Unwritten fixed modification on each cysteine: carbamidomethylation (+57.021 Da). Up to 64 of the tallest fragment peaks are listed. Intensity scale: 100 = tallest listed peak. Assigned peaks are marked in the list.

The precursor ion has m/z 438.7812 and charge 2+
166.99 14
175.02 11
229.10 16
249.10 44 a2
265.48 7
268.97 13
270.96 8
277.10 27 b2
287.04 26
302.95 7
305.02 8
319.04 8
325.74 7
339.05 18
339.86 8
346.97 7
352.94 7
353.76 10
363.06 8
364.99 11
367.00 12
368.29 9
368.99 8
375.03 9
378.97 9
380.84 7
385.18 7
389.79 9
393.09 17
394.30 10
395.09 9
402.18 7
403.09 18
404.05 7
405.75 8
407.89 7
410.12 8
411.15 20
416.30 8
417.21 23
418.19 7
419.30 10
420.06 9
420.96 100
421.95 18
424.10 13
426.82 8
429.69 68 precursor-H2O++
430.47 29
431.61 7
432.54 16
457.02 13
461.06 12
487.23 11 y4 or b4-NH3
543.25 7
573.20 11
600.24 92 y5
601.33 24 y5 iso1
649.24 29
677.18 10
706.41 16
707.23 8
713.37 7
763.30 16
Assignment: YLLNLLK, 75%; none of these, 25%
Neutral mass: 875.548 Da

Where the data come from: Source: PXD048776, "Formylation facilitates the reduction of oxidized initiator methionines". The specimen is from Escherichia coli. Protease used: trypsin. How were the ions fragmented? By CID. Fragment masses are of low resolution, good to about 0.5 m/z.